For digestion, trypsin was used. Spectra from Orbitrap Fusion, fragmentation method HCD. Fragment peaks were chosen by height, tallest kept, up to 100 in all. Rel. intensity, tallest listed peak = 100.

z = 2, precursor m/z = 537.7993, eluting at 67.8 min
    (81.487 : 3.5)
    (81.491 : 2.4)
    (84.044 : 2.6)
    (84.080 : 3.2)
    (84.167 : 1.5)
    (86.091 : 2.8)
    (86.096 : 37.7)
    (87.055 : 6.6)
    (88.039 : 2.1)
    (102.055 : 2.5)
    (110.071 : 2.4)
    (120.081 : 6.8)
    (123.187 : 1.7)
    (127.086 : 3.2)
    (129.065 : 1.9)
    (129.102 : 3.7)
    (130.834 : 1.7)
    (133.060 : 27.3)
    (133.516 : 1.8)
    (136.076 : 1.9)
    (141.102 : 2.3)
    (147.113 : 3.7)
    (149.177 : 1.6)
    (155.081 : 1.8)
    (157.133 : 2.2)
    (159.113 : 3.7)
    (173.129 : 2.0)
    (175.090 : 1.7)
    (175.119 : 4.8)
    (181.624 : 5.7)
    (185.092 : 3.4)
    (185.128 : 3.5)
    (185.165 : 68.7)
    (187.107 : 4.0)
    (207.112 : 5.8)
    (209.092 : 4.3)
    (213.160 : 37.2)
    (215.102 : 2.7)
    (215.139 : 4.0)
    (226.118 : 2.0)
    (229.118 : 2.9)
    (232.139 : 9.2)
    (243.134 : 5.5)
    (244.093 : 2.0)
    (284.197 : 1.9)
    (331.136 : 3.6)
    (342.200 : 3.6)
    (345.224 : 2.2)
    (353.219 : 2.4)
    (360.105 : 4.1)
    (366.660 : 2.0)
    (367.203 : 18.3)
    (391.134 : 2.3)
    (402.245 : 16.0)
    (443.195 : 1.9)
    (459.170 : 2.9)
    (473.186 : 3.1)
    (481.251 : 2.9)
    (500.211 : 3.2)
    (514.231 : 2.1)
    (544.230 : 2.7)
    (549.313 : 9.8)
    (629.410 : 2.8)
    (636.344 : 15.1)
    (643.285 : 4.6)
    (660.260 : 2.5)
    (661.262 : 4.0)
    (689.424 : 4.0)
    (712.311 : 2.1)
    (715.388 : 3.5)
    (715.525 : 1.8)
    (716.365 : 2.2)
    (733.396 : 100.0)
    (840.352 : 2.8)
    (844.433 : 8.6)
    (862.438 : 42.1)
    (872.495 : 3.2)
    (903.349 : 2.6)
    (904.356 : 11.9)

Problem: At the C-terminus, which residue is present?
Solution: Arginine (R).

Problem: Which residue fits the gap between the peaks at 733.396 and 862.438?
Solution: The difference is 129.042, which corresponds to glutamate (E), residue mass 129.043.

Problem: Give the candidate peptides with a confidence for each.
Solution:
#1 VIEPSFGIGR [99%]

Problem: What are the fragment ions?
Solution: y1 at 175.119, y2 at 232.139, y3 at 345.224, y4 at 402.245, y5 at 549.313, y6 at 636.344, y7 at 733.396, y7 2+ at 367.203, y8 at 862.438, b2 at 213.160, b3 at 342.200, y7-H2O at 715.388, y7-NH3 at 716.365, y8-H2O at 844.433, a2 at 185.165, int PS at 185.092, int IE-CO at 215.139, int IE at 243.134, E-H2O immonium at 84.044, L/I immonium at 86.096, E immonium at 102.055, F immonium at 120.081

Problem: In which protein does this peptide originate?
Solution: Glycine--tRNA ligase, mitochondrial 1 (At1g29880, O23627), residues 573 to 582; the same sequence is also encoded elsewhere (other genes: 5).

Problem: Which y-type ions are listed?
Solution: y1, y2, y3, y4, y5, y6, y7 and y8.

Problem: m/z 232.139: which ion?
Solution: Ion y2 is the peak at m/z 232.139: the last 2 residues (GR), charge 1+.

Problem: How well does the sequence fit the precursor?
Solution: -2.7 ppm, based on a calculated m/z of 537.8007.